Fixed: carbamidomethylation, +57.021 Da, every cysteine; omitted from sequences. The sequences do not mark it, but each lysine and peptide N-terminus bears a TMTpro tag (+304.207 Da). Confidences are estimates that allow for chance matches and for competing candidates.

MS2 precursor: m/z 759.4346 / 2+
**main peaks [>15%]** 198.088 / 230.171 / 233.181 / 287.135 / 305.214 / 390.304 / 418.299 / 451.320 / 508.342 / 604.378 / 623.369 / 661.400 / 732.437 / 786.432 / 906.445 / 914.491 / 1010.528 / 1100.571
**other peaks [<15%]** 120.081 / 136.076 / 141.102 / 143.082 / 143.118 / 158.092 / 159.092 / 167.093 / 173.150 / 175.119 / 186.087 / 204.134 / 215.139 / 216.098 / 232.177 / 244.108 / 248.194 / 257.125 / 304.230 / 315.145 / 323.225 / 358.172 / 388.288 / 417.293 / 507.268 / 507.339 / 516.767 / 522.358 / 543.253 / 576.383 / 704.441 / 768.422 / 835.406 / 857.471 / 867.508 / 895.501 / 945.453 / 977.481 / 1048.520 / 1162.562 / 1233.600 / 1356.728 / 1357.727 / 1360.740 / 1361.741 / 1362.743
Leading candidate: IWGAYDGK 99%
Modified residues: only the fixed ones; Elemental formula: C59[13C]14H110N12[15N]4O18; Calculated mass: 1516.8535 Da; Precursor error: +0.7 ppm; Cleavages seen: 7 of 7; Observed mass: 1516.855 Da; Order not fixed by the main ion series: none
Labelled peaks:
* 418.299 = b1
* 390.304 = a1
* 508.342 = y2
* 305.214 = tag ion
* 1100.571 = y7
* 451.320 = y1
* 623.369 = y3
* 914.491 = y6
* 661.400 = b3
* 732.437 = b4
* 604.378 = b2
* 1010.528 = b6
* 786.432 = y4
* 136.076 = Y immonium
* 704.441 = a4
* 857.471 = y5
* 576.383 = a2
* 159.092 = W immonium
* 895.501 = b5
* 315.145 = int WGA
* 244.108 = int WG
* 768.422 = y4-H2O
* 867.508 = a5

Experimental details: Organism(s): Homo sapiens. HEK293 cells treated, heat-challenged (IMPRINTS-CETSA), soluble proteins digested, TMT16-labelled, pooled and fractionated offline; fractions analysed by LC-MS/MS on a Q Exactive. The sample: strain: HEK293; material: cells; fraction: 18. Enzymatic digestion was performed using trypsin. Fragmentation: HCD; instrument: Q Exactive.